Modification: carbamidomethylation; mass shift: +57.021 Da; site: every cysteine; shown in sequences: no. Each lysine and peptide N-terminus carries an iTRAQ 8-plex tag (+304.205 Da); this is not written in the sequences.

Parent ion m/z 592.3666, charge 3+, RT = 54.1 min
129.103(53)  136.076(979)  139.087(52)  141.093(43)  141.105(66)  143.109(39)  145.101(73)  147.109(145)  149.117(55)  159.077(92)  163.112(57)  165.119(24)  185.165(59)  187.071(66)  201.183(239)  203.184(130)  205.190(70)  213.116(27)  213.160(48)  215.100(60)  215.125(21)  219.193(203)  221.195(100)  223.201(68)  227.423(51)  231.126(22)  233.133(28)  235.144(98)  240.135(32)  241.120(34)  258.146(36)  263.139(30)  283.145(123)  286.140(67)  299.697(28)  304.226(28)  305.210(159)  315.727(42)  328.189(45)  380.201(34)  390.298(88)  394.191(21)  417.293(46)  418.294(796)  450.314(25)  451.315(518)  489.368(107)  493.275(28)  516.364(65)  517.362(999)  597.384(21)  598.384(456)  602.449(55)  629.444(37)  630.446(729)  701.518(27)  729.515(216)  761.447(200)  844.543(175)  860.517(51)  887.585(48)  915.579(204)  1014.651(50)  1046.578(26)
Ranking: {"IVLVTEAFFK": "99%"}
Modified residues: only the fixed ones
Molecular formula: C72[13C]14H139N17[15N]2O20
Bonds covered: 6 of 9
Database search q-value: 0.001
Protein: Diphthamine biosynthesis 6 (DPH6, A0A8C2NLR2)
Location: 138-147
Species: Capra hircus
Assigned peaks: internal VL-28 185.17, internal VL 213.16, y2^2 299.70, whole tag 305.21, a1 390.30, b1 418.29, y1 451.32, a2 489.37, b2 517.36, y2 598.38, a3 602.45, b3 630.45, a4 701.52, b4 729.52, y6 1046.58

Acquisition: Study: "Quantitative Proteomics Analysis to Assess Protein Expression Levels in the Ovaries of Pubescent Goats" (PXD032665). Organism of origin: Capra hircus. enzyme=trypsin. Source instrument: Q Exactive HF.